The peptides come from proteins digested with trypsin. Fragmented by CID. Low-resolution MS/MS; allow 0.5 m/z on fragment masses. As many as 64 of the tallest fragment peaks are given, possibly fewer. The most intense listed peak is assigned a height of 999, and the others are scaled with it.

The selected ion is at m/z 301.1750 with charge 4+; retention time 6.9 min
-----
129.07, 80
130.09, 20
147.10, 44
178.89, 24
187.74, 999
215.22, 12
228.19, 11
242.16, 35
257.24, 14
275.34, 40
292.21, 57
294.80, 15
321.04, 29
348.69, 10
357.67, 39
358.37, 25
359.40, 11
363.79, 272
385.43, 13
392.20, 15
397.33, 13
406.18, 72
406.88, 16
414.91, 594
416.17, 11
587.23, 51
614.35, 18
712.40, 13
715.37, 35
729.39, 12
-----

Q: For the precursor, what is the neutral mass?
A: 1200.671 Da [(m/z − 1.00728) × 4].

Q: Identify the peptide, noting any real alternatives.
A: IKDQEVDVKK (high, 99%)

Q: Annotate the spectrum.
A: {"y1": 147.10, "y2": 275.34, "y3^2+": 187.74, "y8^3+": 321.04, "y9^3+": 363.79, "b2": 242.16, "b5": 614.35, "b7^2+": 414.91, "y1-18": 129.07}

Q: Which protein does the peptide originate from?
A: RRM domain-containing protein (A0A8W8HST6), residues 208 to 217; the same sequence is also encoded elsewhere (other genes: 4).

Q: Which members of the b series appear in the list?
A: b2, b5 and b7.

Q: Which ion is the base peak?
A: Identity of m/z 187.74: y3^2+ - the last 3 residues (VKK), charge 2+.